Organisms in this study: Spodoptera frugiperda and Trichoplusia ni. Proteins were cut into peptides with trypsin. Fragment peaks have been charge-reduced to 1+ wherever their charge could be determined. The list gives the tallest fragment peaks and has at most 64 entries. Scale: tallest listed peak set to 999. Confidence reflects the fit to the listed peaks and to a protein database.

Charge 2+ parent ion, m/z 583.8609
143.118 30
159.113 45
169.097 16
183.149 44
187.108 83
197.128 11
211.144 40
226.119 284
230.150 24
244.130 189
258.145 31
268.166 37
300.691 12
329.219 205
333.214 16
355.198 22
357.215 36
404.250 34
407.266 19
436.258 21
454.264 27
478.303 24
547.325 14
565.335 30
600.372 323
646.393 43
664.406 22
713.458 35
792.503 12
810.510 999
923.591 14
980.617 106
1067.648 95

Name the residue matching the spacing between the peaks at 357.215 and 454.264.
Spacing 97.049 -> proline (P), residue mass 97.053.

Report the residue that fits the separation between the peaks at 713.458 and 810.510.
That is a gap of 97.052, so it matches proline (P) (residue mass 97.053).

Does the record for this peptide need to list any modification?
No, there is none to report.

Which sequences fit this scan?
VSGLPLPVASVK
Match confidence: 99%

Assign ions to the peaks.
159.113  a2
169.097  b2-H2O
183.149  internal LP-CO
187.108  b2
197.128  internal PV
211.144  internal LP
226.119  b3-H2O
244.130  b3
258.145  internal SGL
268.166  internal GLP
300.691  y6^2
329.219  a4
333.214  y3
355.198  internal SGLP
357.215  b4
404.250  y4
407.266  internal PLPV
436.258  b5-H2O
454.264  b5
478.303  internal PLPVA
565.335  internal PLPVAS
600.372  y6
646.393  b7-H2O
664.406  b7
713.458  y7
792.503  y8-H2O
810.510  y8
923.591  y9
980.617  y10
1067.648  y11

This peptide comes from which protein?
Proteasome-associated protein ECM29 homolog (LOC113495072, A0A7E5VME0, Trichoplusia ni), residues 836 to 847.

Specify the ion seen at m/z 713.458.
You are looking at y7 at m/z 713.458, which corresponds to the last 7 residues (LPVASVK), charge 1+.